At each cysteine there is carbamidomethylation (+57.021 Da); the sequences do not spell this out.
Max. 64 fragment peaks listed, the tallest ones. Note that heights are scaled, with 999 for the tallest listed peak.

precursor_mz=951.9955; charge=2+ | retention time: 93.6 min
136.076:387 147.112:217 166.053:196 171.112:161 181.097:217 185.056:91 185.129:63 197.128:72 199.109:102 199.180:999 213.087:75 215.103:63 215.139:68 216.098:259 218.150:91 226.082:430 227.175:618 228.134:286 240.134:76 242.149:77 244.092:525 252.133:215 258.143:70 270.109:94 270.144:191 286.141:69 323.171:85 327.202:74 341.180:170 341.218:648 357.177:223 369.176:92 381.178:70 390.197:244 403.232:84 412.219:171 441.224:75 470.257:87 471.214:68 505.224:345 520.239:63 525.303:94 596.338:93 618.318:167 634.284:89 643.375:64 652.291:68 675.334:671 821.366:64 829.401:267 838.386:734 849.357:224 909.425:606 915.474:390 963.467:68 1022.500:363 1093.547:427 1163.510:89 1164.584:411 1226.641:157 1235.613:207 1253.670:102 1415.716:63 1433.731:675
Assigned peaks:
imm Y	136.076
y_1	147.112
internal GL	171.112
internal PT-H2O	181.097
internal AL	185.129
internal PT	199.109
a_2	199.180
internal NE-CO	216.098
internal NE-H2O	226.082
b_2	227.175
internal IN	228.134
internal NE	244.092
internal PTA-H2O	252.133
y_2-H2O	258.143
internal PTA	270.144
internal GLD	286.141
internal AAAL	327.202
internal PTAA	341.180
b_3	341.218
internal INE	357.177
y_3	390.197
internal PTAAA	412.219
b_4	470.257
y_4	505.224
internal PTAAAL	525.303
y_5	618.318
y_6	675.334
y_7-NH3	821.366
y_7	838.386
y_8	909.425
y_9	1022.500
y_10	1093.547
y_11	1164.584
y_12	1235.613
y_14-H2O	1415.716
y_14	1433.731
Candidate sequences:
  IINEPTAAALAYGLDNEK (confidence 0.99)
Modified residues: none
Molecular formula: C84H135N21O29
Calculated monoisotopic mass: 1901.9735 Da
Error: +1.6 ppm
Backbone bonds with an ion: 14 of 17
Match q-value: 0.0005
Observed mass: 1901.976 Da
Order not shown by the fragments: P5-T6, N16-E17

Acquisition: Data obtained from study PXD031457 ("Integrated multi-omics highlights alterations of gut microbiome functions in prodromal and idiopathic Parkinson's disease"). Sample details: organism: human gut metagenome; material: feces. Peptides were produced with trypsin as the protease. Acquired on Q Exactive HF.